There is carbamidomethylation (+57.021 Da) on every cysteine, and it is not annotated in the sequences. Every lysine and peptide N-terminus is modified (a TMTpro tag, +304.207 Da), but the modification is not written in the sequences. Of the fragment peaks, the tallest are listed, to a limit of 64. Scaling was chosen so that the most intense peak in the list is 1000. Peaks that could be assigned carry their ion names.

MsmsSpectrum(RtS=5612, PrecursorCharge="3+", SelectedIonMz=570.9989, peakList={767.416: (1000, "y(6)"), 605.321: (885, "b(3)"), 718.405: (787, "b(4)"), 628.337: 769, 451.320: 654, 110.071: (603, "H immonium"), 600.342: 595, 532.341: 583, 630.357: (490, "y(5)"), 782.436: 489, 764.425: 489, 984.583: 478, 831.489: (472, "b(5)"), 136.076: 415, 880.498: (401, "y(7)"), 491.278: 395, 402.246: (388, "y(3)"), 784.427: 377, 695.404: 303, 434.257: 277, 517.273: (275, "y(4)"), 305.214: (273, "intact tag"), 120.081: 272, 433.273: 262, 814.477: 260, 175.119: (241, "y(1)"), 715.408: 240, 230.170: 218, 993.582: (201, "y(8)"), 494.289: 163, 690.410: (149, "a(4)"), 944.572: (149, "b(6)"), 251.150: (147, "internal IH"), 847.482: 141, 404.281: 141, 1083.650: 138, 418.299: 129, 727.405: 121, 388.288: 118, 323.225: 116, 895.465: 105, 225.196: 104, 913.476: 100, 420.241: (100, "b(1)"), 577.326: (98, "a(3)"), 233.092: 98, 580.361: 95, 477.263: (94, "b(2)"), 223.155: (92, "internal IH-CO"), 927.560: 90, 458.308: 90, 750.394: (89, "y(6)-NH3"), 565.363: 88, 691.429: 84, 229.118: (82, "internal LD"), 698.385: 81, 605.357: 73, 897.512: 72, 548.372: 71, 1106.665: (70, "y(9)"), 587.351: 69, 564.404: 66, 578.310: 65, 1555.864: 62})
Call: DGQLLIHLDLNR
Est. probability: 0.99
Competing matches: none
Elemental formula: C69[13C]7H128N20[15N]2O22
Calculated monoisotopic mass: 1709.9749 Da
Mass error: -0.0 ppm
Intensity explained: 43%
Backbone bonds with an ion: 10 of 11
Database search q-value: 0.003
Protein: Putative helicase MOV-10 (Mov10, P23249)
Protein positions: 136-147
Species: Mus musculus
Neutral mass: 1709.975 Da
Order not fixed by the main ion series: L10-N11

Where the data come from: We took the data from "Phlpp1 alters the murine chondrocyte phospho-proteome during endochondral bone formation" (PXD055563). The sample derives from Mus musculus. Proteolytic enzyme: trypsin. These spectra were measured on Orbitrap Fusion Lumos.